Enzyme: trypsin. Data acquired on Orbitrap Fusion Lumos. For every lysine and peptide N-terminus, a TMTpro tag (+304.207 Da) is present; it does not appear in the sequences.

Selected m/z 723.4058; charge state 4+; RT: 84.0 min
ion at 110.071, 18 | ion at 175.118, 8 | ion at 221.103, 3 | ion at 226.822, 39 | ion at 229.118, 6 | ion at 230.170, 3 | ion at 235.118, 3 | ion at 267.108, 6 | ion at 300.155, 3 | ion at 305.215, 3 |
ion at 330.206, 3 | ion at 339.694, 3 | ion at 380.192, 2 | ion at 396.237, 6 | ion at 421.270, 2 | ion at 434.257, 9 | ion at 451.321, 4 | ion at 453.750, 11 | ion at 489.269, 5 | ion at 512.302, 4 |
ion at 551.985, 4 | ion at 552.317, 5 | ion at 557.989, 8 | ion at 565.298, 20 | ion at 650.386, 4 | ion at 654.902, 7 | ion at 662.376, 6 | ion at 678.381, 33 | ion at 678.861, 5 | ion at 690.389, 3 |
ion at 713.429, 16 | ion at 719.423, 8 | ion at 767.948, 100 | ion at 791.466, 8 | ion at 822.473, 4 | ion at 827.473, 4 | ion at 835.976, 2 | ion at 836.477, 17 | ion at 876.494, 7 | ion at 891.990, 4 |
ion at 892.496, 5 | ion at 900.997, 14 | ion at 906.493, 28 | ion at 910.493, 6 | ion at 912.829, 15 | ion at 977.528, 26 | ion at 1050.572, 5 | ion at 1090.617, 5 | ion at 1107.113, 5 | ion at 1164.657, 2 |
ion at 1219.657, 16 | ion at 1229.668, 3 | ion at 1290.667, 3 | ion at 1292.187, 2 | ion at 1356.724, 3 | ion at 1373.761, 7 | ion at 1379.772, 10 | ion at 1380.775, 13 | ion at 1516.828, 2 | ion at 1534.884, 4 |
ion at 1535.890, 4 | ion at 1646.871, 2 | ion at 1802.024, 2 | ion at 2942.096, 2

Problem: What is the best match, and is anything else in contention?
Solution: EMLLDAIEHPEKYPNLTIR
Chance of being right: 99%
Also possible: -

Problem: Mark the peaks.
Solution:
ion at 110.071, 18 [H immonium] | ion at 175.118, 8 [y1] | ion at 221.103, 3 [?] | ion at 226.822, 39 [?] | ion at 229.118, 6 [internal LD] | ion at 230.170, 3 [?] | ion at 235.118, 3 [internal HP] | ion at 267.108, 6 [internal EH] | ion at 300.155, 3 [internal LDA] | ion at 305.215, 3 [tag ion] |
ion at 330.206, 3 [?] | ion at 339.694, 3 [?] | ion at 380.192, 2 [internal IEH] | ion at 396.237, 6 [?] | ion at 421.270, 2 [?] | ion at 434.257, 9 [b1] | ion at 451.321, 4 [?] | ion at 453.750, 11 [?] | ion at 489.269, 5 [?] | ion at 512.302, 4 [y10+++] |
ion at 551.985, 4 [?] | ion at 552.317, 5 [?] | ion at 557.989, 8 [y11+++] | ion at 565.298, 20 [b2] | ion at 650.386, 4 [a3] | ion at 654.902, 7 [y8++] | ion at 662.376, 6 [y14+++] | ion at 678.381, 33 [b3] | ion at 678.861, 5 [b9++] | ion at 690.389, 3 [?] |
ion at 713.429, 16 [y6] | ion at 719.423, 8 [y9++] | ion at 767.948, 100 [y10++] | ion at 791.466, 8 [b4] | ion at 822.473, 4 [internal PEKY] | ion at 827.473, 4 [y11-H2O++] | ion at 835.976, 2 [?] | ion at 836.477, 17 [y11++] | ion at 876.494, 7 [y7] | ion at 891.990, 4 [y12-H2O++] |
ion at 892.496, 5 [y12-H2O++ 13C] | ion at 900.997, 14 [y12++] | ion at 906.493, 28 [b5] | ion at 910.493, 6 [?] | ion at 912.829, 15 [?] | ion at 977.528, 26 [b6] | ion at 1050.572, 5 [y15++] | ion at 1090.617, 5 [b7] | ion at 1107.113, 5 [y16++] | ion at 1164.657, 2 [?] |
ion at 1219.657, 16 [b8] | ion at 1229.668, 3 [?] | ion at 1290.667, 3 [?] | ion at 1292.187, 2 [?] | ion at 1356.724, 3 [b9] | ion at 1373.761, 7 [?] | ion at 1379.772, 10 [?] | ion at 1380.775, 13 [?] | ion at 1516.828, 2 [?] | ion at 1534.884, 4 [y10] |
ion at 1535.890, 4 [y10 13C] | ion at 1646.871, 2 [?] | ion at 1802.024, 2 [?] | ion at 2942.096, 2 [?]

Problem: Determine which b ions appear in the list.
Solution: b1, b2, b3, b4, b5, b6, b7, b8 and b9.

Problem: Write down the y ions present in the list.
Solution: y1, y6, y7, y8, y9, y10, y11, y12, y14, y15 and y16.

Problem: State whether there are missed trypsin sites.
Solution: The number of missed sites is 1: after K12.

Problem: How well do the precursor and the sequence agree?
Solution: Computed m/z 723.4053, giving +0.7 ppm error.